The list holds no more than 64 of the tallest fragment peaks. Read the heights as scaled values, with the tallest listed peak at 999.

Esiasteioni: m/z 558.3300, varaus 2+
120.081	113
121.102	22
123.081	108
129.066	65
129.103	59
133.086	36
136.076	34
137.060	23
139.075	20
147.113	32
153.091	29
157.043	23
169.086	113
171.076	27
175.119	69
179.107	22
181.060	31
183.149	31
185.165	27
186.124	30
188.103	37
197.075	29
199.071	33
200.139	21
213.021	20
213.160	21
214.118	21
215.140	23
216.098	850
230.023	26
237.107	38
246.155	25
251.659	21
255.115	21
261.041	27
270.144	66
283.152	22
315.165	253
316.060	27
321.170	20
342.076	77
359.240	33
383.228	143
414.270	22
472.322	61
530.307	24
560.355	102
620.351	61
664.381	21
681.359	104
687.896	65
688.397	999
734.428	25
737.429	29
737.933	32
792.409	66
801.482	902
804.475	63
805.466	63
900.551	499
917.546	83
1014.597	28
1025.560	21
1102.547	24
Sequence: TNVIQ[Deamidated]SLLAR (fairly confident, 90%)
Elemental formula: C48H86N14O16; Calculated mass: 1114.6346 Da; Intensity explained: 64%; Bond coverage: 8 of 9; Protein match: Phosphatidylinositol-3-phosphatase SAC1 (SACM1L, Q9NTJ5); Precursor neutral mass: 1114.645 Da; Residues whose order the peaks leave open: Q5-S6
Peak identities:
120.081	113 unassigned
121.102	22 unassigned
123.081	108 unassigned
129.066	65 unassigned
129.103	59 unassigned
133.086	36 unassigned
136.076	34 unassigned
137.060	23 unassigned
139.075	20 unassigned
147.113	32 unassigned
153.091	29 unassigned
157.043	23 unassigned
169.086	113 unassigned
171.076	27 unassigned
175.119	69 y1
179.107	22 unassigned
181.060	31 unassigned
183.149	31 unassigned
185.165	27 internal VI-CO
186.124	30 internal NV-CO
188.103	37 a2
197.075	29 unassigned
199.071	33 b2-NH3
200.139	21 unassigned
213.021	20 unassigned
213.160	21 internal VI
214.118	21 internal NV
215.140	23 unassigned
216.098	850 b2
230.023	26 unassigned
237.107	38 unassigned
246.155	25 y2
251.659	21 unassigned
255.115	21 unassigned
261.041	27 unassigned
270.144	66 unassigned
283.152	22 unassigned
315.165	253 b3
316.060	27 unassigned
321.170	20 unassigned
342.076	77 unassigned
359.240	33 y3
383.228	143 unassigned
414.270	22 unassigned
472.322	61 y4
530.307	24 unassigned
560.355	102 unassigned
620.351	61 unassigned
664.381	21 unassigned
681.359	104 unassigned
687.896	65 unassigned
688.397	999 y6
734.428	25 unassigned
737.429	29 unassigned
737.933	32 unassigned
792.409	66 unassigned
801.482	902 y7
804.475	63 unassigned
805.466	63 unassigned
900.551	499 y8
917.546	83 unassigned
1014.597	28 y9
1025.560	21 unassigned
1102.547	24 unassigned

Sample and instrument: The material is from Homo sapiens. Conditions of this sample: run type: fraction series; strain: HEK293; material: cells; fraction: 18. The protein sample was treated with trypsin for digestion. Note that fragmentation was by HCD.